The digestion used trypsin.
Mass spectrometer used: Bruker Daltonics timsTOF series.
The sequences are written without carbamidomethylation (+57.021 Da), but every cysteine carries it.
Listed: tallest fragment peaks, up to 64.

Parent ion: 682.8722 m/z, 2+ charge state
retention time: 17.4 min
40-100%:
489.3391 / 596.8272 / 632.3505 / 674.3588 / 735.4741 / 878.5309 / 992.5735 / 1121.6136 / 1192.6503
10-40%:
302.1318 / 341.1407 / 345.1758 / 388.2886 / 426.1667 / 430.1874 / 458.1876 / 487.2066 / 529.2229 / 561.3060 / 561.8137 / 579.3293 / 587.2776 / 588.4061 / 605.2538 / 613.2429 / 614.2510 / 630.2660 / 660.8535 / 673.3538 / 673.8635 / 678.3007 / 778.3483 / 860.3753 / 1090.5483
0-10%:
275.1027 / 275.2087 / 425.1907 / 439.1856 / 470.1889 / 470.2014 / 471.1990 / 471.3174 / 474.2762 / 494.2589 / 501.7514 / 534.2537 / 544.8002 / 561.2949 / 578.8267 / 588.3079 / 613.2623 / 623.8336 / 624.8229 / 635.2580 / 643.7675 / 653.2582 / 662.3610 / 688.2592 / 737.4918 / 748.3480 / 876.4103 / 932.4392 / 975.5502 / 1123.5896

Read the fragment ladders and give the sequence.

The 2+ precursor at m/z 682.8722 corresponds to a neutral mass of 1363.730 Da.

y-ion ladder, read starting at the C-terminus, from H2O plus a proton (19.018):
y2 275.2087: +256.1909 = maybe K + K
y3 388.2886: +113.0799 = L/I
y4 489.3391: +101.0505 = T
y5 588.4061: +99.0670 = V
y6 735.4741: +147.0680 = F
y7 878.5309: +143.0568 = E(+14.02)
y8 992.5735: +114.0426 = N
y9 1121.6136: +129.0401 = E
y10 1192.6503: +71.0367 = A
Last y ion to MH+: 172.09 = possibly A + T

For the b series, read from the N-terminus and start from a proton (1.007):
b 487.2066: +486.1993 = an unresolved gap
b 630.2660: +143.0594 = E(+14.02)
b 876.4103: +246.1443 = possibly F + V
b 1090.5483: +214.1380 = possibly L/I + T
Last b ion to whole peptide (MH+, less water): 256.18 = maybe K + K

The steps fix [gap 172.09]AENE[Methyl]FVTL[gap 256.1909], where a mass stands for residues that they leave open. I and L are not distinguished.

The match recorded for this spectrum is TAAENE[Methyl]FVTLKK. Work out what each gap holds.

172.09 = TA (calculated 172.085)
256.1909 = KK (calculated 256.190)
Calculated mass 1363.735 Da; observed 1363.730 Da.

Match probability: 90%
Peak identities:
| m/z | ion |
|---|---|
| 275.2087 | y2 |
| 388.2886 | y3 |
| 489.3391 | y4 |
| 588.4061 | y5 |
| 735.4741 | y6 |
| 878.5309 | y7 |
| 992.5735 | y8 |
| 1121.6136 | y9 |
| 561.3060 | y9++ |
| 1192.6503 | y10 |
| 596.8272 | y10++ |
| 632.3505 | y11++ |
| 487.2066 | b5 |
| 630.2660 | b6 |
| 876.4103 | b8 |
| 1090.5483 | b10 |
| 975.5502 | y8-NH3 |
| 588.3079 | y10-NH3++ |
| 623.8336 | y11-NH3++ |
| 470.1889 | b5-NH3 |
| 613.2429 | b6-NH3 |
| 673.8635 | precursor-H2O++ |
| 674.3588 | precursor-NH3++ |
| 458.1876 | AENE[Methyl] internal |